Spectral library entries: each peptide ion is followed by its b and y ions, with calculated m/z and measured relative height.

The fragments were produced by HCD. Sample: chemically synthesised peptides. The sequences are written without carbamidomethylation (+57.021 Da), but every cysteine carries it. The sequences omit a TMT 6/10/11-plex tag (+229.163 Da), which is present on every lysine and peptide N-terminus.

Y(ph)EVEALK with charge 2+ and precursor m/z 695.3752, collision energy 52
-----
#1 376.276;66 = y1
#2 473.200;93 = b1
#3 489.360;18 = y2
#4 560.397;15 = y3
#5 602.242;100 = b2
#6 689.440;5 = y4
#7 701.311;26 = b3
#8 788.508;2 = y5
#9 830.353;37 = b4
#10 901.391;6 = b5
-----

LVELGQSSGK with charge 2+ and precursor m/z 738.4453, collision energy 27
-----
#1 343.254;100 = b1
#2 376.276;13 = y1
#3 433.297;25 = y2
#4 442.323;75 = b2
#5 520.329;24 = y3
#6 567.322;3 = y9(2+)
#7 571.365;84 = b3
#8 607.361;40 = y4
#9 684.449;57 = b4
#10 735.420;16 = y5
#11 741.471;19 = b5
#12 792.441;72 = y6
#13 869.529;17 = b6
#14 905.525;35 = y7
#15 956.561;7 = b7
#16 1034.568;30 = y8
#17 1043.593;5 = b8
#18 1100.615;3 = b9
#19 1133.636;31 = y9
-----

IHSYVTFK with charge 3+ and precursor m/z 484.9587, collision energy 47
-----
#1 240.660;69 = b2(2+)
#2 262.176;1 = y2(2+)
#3 284.176;33 = b3(2+)
#4 343.254;100 = b1
#5 365.708;2 = b4(2+)
#6 376.276;62 = y1
#7 480.313;58 = b2
#8 523.344;33 = y2
#9 567.345;33 = b3
#10 624.392;25 = y3
#11 723.460;4 = y4
#12 730.409;3 = b4
-----

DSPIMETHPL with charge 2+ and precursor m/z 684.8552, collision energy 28
-----
#1 229.155;84 = y2
#2 345.197;8 = b1
#3 366.214;11 = y3
#4 467.261;10 = y4
#5 570.781;100 = b8(2+)
#6 619.308;12 = b9(2+)
#7 642.366;19 = b4
#8 773.406;13 = b5
#9 902.449;30 = b6
#10 1003.497;70 = b7
#11 1140.556;45 = b8
-----